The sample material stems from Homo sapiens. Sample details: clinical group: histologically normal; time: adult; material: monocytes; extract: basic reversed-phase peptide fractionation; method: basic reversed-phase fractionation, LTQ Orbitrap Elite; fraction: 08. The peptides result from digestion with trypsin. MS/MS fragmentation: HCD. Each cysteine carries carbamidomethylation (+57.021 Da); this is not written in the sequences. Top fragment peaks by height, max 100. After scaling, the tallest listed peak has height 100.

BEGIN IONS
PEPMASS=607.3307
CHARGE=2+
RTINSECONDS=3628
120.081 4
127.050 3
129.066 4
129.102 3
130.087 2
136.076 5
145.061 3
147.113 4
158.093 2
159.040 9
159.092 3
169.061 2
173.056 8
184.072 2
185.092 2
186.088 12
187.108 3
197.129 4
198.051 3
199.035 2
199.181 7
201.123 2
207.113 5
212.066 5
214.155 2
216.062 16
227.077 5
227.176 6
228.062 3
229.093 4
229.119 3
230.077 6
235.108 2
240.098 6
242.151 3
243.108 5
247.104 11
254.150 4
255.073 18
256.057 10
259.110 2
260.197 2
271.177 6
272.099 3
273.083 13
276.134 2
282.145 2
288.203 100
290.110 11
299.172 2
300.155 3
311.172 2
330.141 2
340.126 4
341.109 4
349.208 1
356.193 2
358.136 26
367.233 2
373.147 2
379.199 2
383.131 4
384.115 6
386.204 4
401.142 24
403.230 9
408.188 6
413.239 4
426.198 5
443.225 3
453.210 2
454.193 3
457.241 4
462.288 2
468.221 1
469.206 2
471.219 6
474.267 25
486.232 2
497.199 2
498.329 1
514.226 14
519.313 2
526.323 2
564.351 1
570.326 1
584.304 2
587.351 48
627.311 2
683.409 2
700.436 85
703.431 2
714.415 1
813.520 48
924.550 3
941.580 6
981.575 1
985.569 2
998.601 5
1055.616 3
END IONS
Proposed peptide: [Carbamyl]-N[Deamidated]GGQILIADLR
ID confidence: high, 99%
Alternatives: none found
Theoretical neutral mass: 1212.6463 Da; Mass error: +0.5 ppm; Explained intensity: 72%; Bonds covered: 9 of 10; Protein's organism: Homo sapiens
Annotated peaks: 158.093 (y1-NH3), 159.040 (b1), 186.088 (int GQ), 198.051 (b2-H2O), 199.035 (b2-NH3), 199.181 (int IL-CO), 201.123 (int DL-CO), 214.155 (int QI-CO), 216.062 (b2), 227.176 (int IL), 229.119 (int DL), 242.151 (int QI), 243.108 (int GGQ), 255.073 (b3-H2O), 256.057 (b3-NH3), 271.177 (y2-NH3), 273.083 (b3), 288.203 (y2), 299.172 (int GQI), 300.155 (int IAD), 356.193 (int GGQI), 373.147 (a4), 383.131 (b4-H2O), 384.115 (b4-NH3), 386.204 (y3-NH3), 401.142 (b4), 403.230 (y3), 413.239 (int LIAD), 457.241 (y4-NH3), 462.288 (y8-H2O++), 474.267 (y4), 486.232 (a5), 497.199 (b5-NH3), 514.226 (b5), 519.313 (y10-H2O++), 570.326 (y5-NH3), 587.351 (y5), 627.311 (b6), 683.409 (y6-NH3), 700.436 (y6), 813.520 (y7), 924.550 (y8-NH3), 941.580 (y8), 981.575 (y9-NH3), 998.601 (y9), 1055.616 (y10)